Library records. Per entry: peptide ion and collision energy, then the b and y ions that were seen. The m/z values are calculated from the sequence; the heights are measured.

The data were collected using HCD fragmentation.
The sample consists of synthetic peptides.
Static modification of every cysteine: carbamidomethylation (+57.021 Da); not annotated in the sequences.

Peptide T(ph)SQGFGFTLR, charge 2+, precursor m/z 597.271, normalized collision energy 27
175.119 6 y1
288.203 3 y2
389.251 12 y3
397.112 2 b3
454.133 2 b4
463.248 6 y8^2+
506.764 3 y9^2+
536.319 8 y4
593.341 34 y5
740.409 15 y6
797.430 100 y7
925.489 8 y8
1012.521 19 y9

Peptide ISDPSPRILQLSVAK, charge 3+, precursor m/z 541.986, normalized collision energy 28
147.113 2 y1
201.123 9 b2
218.150 2 y2
316.150 3 b3
562.861 2 y10^2+
606.377 2 y11^2+
654.904 100 y12^2+
712.417 23 y13^2+
755.933 46 y14^2+

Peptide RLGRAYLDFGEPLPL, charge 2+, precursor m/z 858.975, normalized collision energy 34
229.155 100 y2
270.192 1 b2
342.239 2 y3
415.753 3 b7^2+
439.292 5 y4
473.267 89 b8^2+
483.315 3 b4
546.801 3 b9^2+
575.312 8 b10^2+
639.833 45 b11^2+
688.359 37 b12^2+
744.902 26 b13^2+
772.424 4 y7
793.428 3 b14^2+
830.500 2 b7
945.526 13 b8
1149.616 3 b10
1234.635 1 y11
1278.659 5 b11
1375.712 1 b12
1447.758 1 y13
1488.796 3 b13
1560.842 1 y14

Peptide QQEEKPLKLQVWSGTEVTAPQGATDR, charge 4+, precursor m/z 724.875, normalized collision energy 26
175.119 5 y1
257.124 2 b2
372.685 68 y7^2+
386.167 1 b3
391.194 2 y3
408.204 7 y8^2+
462.231 2 y4
519.252 17 y5
627.995 4 b16^3+
643.305 1 b5
647.311 9 y6
694.700 5 b18^3+
744.363 100 y7
754.417 2 b12^2+
797.933 1 b13^2+
815.401 12 y8
826.444 2 b14^2+
876.968 5 b15^2+
916.448 13 y9
923.479 1 y25^3+
941.489 23 b16^2+
991.023 9 b17^2+
1015.517 2 y10
1041.547 2 b18^2+
1077.066 4 b19^2+

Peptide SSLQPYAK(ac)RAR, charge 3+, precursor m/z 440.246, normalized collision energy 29
175.071 6 b2
175.119 3 y1
246.156 2 y2
288.155 1 b3
322.204 2 y5^2+
403.735 3 y6^2+
452.262 100 y7^2+
516.291 27 y8^2+
572.833 33 y9^2+
616.349 10 y10^2+
903.516 2 y7

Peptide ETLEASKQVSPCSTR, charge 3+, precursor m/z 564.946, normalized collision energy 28
175.119 2 y1
231.098 8 b2
310.645 41 y5^2+
344.182 1 b3
354.161 12 y6^2+
363.199 5 y3
444.227 2 b8^2+
473.224 2 b4
523.229 10 y4
531.772 7 y9^2+
537.277 2 b10^2+
544.261 3 b5
575.288 15 y10^2+
610.806 33 y11^2+
620.282 100 y5
631.293 1 b6
675.328 35 y12^2+
707.314 39 y6
731.870 33 y13^2+
759.388 3 b7
782.393 3 y14^2+
806.383 11 y7
887.447 5 b8
934.441 8 y8
986.515 2 b9
1073.547 1 b10